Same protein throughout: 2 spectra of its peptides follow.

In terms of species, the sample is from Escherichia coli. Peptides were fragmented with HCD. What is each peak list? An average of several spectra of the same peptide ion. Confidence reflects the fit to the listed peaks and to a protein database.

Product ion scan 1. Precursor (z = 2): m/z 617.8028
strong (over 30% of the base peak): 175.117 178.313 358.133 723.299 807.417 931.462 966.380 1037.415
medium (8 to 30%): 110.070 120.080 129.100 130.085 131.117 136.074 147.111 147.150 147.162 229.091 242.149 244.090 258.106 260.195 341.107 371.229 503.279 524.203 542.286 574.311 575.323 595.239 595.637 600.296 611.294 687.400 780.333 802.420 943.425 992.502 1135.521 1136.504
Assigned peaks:
147.11  y1 +K
260.20  y2 +I
503.28  y4 +DQ
574.31  y5 +A
687.40  y6 +L
802.42  y7 +D
931.46  y8 +E
1135.52  y10 +GM(ox)
130.09  y1-NH3
371.23  y3-NH3
129.10  a2
Ranked matches:
1. VGM(ox)EDLADQIK	99%

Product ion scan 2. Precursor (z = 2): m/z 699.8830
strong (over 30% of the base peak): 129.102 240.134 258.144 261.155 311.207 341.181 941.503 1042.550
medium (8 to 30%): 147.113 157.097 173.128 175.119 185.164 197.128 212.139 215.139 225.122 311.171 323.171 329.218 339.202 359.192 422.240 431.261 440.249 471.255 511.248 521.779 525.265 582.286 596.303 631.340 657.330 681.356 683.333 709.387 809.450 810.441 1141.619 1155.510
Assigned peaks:
261.16  y2 +KN
431.26  y4 +AV
631.34  y6 +AE
941.50  y9 +PNV
471.26  y9++
1042.55  y10 +T
521.78  y10++
1141.62  y11 +V
157.10  b2 +VG
258.14  b3 +T
240.13  b3-H2O
339.20  b4-H2O
440.25  b5-H2O
129.10  a2
311.17  internal PNV
359.19  internal GTVT
511.25  internal PNVAE
582.29  internal PNVAEA
Ranked matches:
1. VGTVTPNVAEAVKN	99%

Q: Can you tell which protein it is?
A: Large ribosomal subunit protein uL1 (rplA, P0A7L0).

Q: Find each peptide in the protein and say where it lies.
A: VGMEDLADQIK (95-105), VGTVTPNVAEAVKN (142-155).

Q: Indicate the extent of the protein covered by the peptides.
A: 11% coverage, from 25 of 234 residues.